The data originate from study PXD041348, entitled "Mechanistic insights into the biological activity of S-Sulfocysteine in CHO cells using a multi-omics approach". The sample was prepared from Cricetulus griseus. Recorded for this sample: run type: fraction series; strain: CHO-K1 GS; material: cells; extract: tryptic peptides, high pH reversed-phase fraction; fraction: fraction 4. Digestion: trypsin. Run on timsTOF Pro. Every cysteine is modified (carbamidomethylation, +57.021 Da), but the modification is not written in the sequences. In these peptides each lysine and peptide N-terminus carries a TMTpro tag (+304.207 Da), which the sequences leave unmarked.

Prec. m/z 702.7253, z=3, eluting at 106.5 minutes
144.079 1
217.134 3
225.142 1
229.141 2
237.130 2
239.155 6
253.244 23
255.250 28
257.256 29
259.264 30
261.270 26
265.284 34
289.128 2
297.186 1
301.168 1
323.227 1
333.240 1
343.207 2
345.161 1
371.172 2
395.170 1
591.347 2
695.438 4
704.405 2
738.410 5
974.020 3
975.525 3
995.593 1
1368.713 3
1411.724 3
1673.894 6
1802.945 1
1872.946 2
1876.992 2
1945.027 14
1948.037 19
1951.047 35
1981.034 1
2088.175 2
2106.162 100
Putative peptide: QSAFPFESGRPFK
Match confidence: 0.90
Formula: C86[13C]14H150N20[15N]4O25 | Theoretical neutral mass: 2105.1555 Da | Precursor error: -0.7 ppm | Bonds covered: 5 of 12 | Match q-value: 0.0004 | Precursor neutral mass: 2105.154 Da | Order not shown by the fragments: S2-A3, P5-E7, S8-R10, P11-K13
Fragment annotation: 2106.16 parent, 1673.89 y(12), 738.41 b(4), 695.44 y(3), 1411.72 b(10), 591.35 b(3), 995.59 y(6)